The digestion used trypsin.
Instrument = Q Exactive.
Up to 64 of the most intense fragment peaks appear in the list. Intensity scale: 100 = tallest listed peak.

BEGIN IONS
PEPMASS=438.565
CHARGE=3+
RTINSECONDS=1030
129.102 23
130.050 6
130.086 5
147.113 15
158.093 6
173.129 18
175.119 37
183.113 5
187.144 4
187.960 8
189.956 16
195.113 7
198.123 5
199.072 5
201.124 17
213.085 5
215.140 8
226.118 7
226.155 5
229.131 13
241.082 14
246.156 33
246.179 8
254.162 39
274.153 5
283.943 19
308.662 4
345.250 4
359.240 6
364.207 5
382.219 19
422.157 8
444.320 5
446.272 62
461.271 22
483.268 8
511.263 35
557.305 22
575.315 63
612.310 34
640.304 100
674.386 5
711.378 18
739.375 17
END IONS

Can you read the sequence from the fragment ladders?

With m/z 438.565 and charge 3+, the precursor has a neutral mass of 1312.673 Da.

We read the y series from the C-terminus, starting from water plus a proton (19.018):
y1 175.119: +156.101 = R
y2 246.156: +71.037 = A
y3 359.240: +113.084 = L/I
y4 446.272: +87.032 = S
y5 575.315: +129.043 = E
y6 674.386: +99.071 = V
The whole peptide (MH+) lies 639.29 above the last y ion, matching an open gap

Take a proton (1.007) as the start and read the b series from the N-terminus:
b2 254.162: +253.155 = a gap consistent with P + R
b3 382.219: +128.057 = Q
b4 511.263: +129.044 = E
b5 640.304: +129.041 = E
b6 739.375: +99.071 = V

From these steps alone: [253.155 Da]QEEVESLAR. Each L may be isoleucine.

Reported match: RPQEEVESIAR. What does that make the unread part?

253.155 = RP (calculated 253.154)
Whole peptide: calculated 1312.674 Da, measured 1312.673.

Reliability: secure, 99%
Peaks accounted for: 158.09 (y1-NH3), 173.13 (int SI-CO), 175.12 (y1), 183.11 (int SI-H2O), 198.12 (int PQ-CO), 201.12 (int SI), 226.12 (int PQ), 229.13 (y2-NH3), 246.16 (y2), 254.16 (b2), 359.24 (y3), 364.21 (b3-H2O), 382.22 (b3), 446.27 (y4), 483.27 (a4), 511.26 (b4), 557.31 (y5-H2O), 575.32 (y5), 612.31 (a5), 640.30 (b5), 674.39 (y6), 711.38 (a6), 739.38 (b6)